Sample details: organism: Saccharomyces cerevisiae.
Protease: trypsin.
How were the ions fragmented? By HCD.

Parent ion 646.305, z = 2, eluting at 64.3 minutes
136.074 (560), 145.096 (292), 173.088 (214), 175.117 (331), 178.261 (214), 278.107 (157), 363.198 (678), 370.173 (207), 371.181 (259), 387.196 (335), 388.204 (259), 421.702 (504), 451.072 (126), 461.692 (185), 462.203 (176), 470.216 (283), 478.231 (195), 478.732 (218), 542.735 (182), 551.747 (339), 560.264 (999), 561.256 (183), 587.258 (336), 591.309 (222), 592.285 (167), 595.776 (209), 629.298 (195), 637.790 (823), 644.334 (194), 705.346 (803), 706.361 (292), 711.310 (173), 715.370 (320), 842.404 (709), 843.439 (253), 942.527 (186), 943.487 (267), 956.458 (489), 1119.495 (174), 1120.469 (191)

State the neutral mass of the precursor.
Taking the proton mass 1.00728 off the m/z and then multiplying by 2 gives 1290.595 Da.

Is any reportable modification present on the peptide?
No modifications to list.

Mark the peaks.
y1	175.117
y3	363.198
y4	478.231
y5	591.309
y6	705.346
y7	842.404
y7^2	421.702
y8	956.458
y8^2	478.732
y9^2	560.264
y10^2	595.776
b5	587.258
y8-NH3^2	470.216
y9-NH3^2	551.747
a2	145.096
precursor-NH3^2	637.790
imm. Y	136.074

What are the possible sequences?
TAYNHNIDTSR
Assignment confidence: near certain, 99%